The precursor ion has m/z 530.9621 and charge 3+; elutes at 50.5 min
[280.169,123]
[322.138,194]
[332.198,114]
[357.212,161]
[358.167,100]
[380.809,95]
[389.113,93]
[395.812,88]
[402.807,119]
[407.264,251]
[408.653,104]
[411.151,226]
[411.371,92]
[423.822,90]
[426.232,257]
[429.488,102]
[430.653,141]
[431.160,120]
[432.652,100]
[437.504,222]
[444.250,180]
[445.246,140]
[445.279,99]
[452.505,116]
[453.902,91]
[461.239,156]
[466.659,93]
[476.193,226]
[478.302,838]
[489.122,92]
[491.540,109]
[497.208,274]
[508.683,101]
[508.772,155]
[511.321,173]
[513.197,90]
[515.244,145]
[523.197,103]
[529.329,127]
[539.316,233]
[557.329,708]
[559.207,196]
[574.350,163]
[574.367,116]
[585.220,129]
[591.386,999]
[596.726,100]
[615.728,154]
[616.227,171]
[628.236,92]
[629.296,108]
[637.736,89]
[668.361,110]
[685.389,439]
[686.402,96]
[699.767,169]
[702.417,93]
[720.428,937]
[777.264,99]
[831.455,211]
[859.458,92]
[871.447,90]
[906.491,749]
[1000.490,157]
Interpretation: KVESLQE(+57.02)EIAFLK (fairly high, 90%)
Modified residues: carbamidomethylation on E7 | Molecular formula: C72H119N17O23 | Intensity explained: 53% | Cleavages seen: 7 of 12 | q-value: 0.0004
Fragment assignments:
591.386: y(5)
720.428: y(6)
478.302: y(4)
906.491: y(7)
557.329: b(5)
685.389: b(6)
426.232: b(4)-H2O
407.264: y(3)
539.316: b(5)-H2O
357.212: b(3)
1000.490: b(8)
461.239: int EIAF
508.772: y(8)-H2O^2
515.244: int SLQE(+57.02)
332.198: int IAF
668.361: b(6)-NH3
445.279: int IAFL
702.417: y(6)-H2O
871.447: b(7)

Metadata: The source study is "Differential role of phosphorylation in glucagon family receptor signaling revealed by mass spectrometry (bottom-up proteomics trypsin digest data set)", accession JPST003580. This sample is of Homo sapiens origin. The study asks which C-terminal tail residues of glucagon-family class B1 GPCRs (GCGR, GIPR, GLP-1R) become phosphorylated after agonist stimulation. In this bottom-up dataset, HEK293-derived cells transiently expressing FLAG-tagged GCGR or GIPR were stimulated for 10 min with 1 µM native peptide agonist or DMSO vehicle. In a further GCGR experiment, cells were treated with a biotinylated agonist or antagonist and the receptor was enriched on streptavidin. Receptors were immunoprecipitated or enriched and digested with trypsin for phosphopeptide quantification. Protease: trypsin.